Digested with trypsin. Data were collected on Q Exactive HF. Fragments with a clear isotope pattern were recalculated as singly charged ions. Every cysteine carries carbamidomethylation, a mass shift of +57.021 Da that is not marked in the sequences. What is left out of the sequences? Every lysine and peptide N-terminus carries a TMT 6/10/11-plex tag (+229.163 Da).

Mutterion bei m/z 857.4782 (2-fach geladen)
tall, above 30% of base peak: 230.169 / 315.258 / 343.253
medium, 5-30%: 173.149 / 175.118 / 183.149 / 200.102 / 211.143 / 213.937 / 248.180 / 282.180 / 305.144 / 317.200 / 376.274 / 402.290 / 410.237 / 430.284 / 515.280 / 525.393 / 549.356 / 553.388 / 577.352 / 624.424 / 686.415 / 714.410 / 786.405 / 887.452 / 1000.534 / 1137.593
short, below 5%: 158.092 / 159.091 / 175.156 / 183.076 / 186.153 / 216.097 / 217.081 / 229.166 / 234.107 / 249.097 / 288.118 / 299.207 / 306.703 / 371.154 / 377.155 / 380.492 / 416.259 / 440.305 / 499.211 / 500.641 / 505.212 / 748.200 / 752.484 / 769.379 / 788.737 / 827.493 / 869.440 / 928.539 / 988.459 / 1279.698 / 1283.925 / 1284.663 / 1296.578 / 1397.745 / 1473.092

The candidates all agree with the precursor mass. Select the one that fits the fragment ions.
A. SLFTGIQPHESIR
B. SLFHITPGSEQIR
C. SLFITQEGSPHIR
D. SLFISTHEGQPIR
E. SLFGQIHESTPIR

SLFHITPGSEQIR, choice B. In terms of matched b and y ions, the counts are 7 for A, 14 for B, 7 for C, 7 for D and 7 for E.

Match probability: 0.99
Ion assignments: 230.169 (intact tag), 430.284 (b2), 317.200 (b1), 577.352 (b3), 714.410 (b4), 786.405 (y7), 175.118 (y1), 1000.534 (y9), 549.356 (a3), 887.452 (y8), 402.290 (a2), 686.415 (a4), 1137.593 (y10), 416.259 (y3), 928.539 (b6), 499.211 (int(PGSEQ)), 827.493 (b5), 769.379 (y7-17), 158.092 (y1-17), 1284.663 (y11), 371.154 (int(PGSE)), 1397.745 (y12), 869.440 (y8-18)